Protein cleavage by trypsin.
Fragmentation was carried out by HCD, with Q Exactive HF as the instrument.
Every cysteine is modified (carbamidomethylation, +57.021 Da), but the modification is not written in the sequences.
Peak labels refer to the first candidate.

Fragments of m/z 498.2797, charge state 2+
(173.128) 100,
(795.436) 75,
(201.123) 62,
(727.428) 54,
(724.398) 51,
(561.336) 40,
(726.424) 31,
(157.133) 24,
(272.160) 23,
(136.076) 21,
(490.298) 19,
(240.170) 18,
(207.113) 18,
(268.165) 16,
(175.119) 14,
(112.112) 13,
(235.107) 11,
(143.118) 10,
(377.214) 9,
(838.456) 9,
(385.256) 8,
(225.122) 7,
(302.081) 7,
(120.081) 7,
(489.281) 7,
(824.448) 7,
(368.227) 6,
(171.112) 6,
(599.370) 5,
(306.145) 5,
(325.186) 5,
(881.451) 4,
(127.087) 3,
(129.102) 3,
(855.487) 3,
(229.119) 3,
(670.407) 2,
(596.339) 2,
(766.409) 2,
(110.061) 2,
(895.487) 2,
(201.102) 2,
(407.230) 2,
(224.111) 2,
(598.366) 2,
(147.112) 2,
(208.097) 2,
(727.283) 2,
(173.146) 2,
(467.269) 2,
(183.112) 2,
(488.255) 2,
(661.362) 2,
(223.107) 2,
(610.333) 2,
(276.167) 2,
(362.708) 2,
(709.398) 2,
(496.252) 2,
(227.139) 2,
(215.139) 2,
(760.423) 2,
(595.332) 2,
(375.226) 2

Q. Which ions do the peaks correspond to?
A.
mz,ion
173.128,a2
795.436,y7
201.123,b2
724.398,y6
561.336,y5
272.160,b3
136.076,imm Y
490.298,y4
207.113,internal AY-CO
175.119,y1
235.107,internal AY
377.214,y3
306.145,internal AYA
183.112,b2-H2O
488.255,b5-H2O
276.167,y2
215.139,internal LT

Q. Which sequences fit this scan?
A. SLAYALTTR [99%]

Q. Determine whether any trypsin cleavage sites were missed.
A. Missed cleavages: none.

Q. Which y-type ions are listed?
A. y1, y2, y3, y4, y5, y6 and y7.

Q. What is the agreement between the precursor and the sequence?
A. We calculate m/z 498.2796, so the error is +0.1 ppm.

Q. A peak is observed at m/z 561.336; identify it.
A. The peak at m/z 561.336 comes from y5, that is, the last 5 residues (ALTTR), charge 1+.